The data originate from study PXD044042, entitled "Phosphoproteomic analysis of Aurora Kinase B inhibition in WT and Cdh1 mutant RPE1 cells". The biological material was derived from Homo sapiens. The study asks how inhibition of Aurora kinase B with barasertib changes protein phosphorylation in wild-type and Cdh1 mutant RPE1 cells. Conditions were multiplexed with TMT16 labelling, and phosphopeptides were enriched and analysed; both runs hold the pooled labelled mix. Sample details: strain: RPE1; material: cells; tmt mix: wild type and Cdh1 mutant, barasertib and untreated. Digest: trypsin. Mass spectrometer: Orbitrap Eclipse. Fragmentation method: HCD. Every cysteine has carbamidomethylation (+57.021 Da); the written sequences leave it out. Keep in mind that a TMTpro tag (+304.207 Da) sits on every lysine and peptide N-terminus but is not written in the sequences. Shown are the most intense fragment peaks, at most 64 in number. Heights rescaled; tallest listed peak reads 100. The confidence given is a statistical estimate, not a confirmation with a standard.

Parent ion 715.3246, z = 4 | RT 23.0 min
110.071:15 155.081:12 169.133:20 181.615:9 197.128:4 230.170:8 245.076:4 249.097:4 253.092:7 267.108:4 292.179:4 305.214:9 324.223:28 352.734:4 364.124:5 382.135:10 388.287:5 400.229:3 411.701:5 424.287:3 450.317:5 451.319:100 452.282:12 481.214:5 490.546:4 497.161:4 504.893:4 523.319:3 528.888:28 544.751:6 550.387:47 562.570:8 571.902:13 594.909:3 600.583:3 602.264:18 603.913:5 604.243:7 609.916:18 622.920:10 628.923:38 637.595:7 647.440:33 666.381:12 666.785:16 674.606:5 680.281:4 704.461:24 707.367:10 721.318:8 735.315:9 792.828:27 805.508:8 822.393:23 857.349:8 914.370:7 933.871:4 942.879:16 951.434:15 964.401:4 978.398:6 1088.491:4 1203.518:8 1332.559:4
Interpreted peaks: 451.32 -> y1, 550.39 -> y2, 647.44 -> y3, 324.22 -> y3^2+, 704.46 -> y4, 352.73 -> y4^2+, 805.51 -> y5, 452.28 -> b1, 523.32 -> b2, 707.37 -> b4-98, 822.39 -> b5-98, 951.43 -> b6-98, 1088.49 -> b7-98, 544.75 -> b7-98^2+, 1203.52 -> b8-98, 602.26 -> b8-98^2+, 1332.56 -> b9-98, 666.79 -> b9-98^2+, 735.32 -> b10-98^2+, 792.83 -> b11-98^2+, 857.35 -> b12-98^2+, 914.37 -> b13-98^2+, 942.88 -> b14-98^2+, 978.40 -> b15-98^2+, 424.29 -> a1, 155.08 -> int. GP, 169.13 -> int. PV-28, 197.13 -> int. PV, 245.08 -> int. DE, 249.10 -> int. EH-18, 253.09 -> int. HD, 267.11 -> int. EH, 364.12 -> int. DEH-18, 382.14 -> int. DEH, 497.16 -> int. DDEH, 110.07 -> immonium H, 305.21 -> whole tag
Candidate peptides:
#1 FAS(+79.97)DDEHDEHDENGATGPVK	confident, 99%
PTMs: phosphorylation on S3 | Precursor mass error: +0.1 ppm | Intensity explained: 70% | Protein match: Lupus La protein (SSB, P05455) | Species: Homo sapiens | Order taken from the database: S3-A15